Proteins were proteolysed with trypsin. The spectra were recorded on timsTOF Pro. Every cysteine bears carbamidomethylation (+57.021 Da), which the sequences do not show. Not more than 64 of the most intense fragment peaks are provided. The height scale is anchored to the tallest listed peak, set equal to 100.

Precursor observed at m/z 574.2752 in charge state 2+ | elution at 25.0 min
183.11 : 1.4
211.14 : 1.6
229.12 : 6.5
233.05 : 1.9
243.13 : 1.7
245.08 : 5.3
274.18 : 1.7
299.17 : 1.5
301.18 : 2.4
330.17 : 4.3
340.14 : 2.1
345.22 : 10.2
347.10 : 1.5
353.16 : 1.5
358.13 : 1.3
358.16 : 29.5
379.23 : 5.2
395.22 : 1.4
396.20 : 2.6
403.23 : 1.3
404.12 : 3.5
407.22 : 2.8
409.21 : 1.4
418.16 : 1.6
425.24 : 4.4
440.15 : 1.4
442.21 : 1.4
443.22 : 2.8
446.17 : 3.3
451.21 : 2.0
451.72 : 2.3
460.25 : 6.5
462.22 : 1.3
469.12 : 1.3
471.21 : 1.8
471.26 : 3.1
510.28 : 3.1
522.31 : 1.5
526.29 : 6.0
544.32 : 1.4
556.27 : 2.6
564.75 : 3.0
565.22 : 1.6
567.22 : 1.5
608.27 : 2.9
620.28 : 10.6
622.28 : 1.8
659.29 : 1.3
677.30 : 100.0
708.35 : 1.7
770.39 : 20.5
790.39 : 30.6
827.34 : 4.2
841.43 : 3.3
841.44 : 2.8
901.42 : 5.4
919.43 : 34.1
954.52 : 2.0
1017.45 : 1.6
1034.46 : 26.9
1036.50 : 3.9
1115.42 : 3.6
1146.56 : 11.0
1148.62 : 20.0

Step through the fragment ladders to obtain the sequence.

For precursor m/z 574.2752 and charge 2+: neutral mass 1146.536 Da.

y ladder, starting at 19.018 for water plus a proton, read from the C-terminus:
y2 274.18: +255.16 = maybe R + V; order not shown
y3 345.22: +71.04 = A
y4 460.25: +115.03 = D
y5 620.28: +160.03 = C(+57.02)
y6 677.30: +57.02 = G
y7 790.39: +113.09 = L/I
y8 919.43: +129.04 = E
y9 1034.46: +115.03 = D
Between the last y ion and the whole peptide (MH+): 113.08 = L/I

b ladder, read from the N-terminal end, beginning with a proton (1.007):
b2 229.12: +228.11 = maybe D + L/I, or E + V, or M + P; order not shown
b3 358.16: +129.04 = E

Sequence with mass gaps: LDELGCDA(255.16 Da). Mass does not tell L from I, so L stands for either.

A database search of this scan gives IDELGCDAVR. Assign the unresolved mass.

The gap of 255.16 is VR, calculated 255.170.
The peptide's calculated mass is 1146.534 Da.

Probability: 99%
Peaks accounted for:
* 229.12 = b2
* 245.08 = internal DE
* 274.18 = y2
* 330.17 = a3
* 345.22 = y3
* 347.10 = internal CDA
* 358.16 = b3
* 443.22 = y4-NH3
* 446.17 = internal LGCD
* 451.21 = y8-H2O++
* 451.72 = y8-H2O++ iso1
* 460.25 = y4
* 620.28 = y5
* 659.29 = y6-H2O
* 677.30 = y6
* 790.39 = y7
* 901.42 = y8-H2O
* 919.43 = y8
* 1034.46 = y9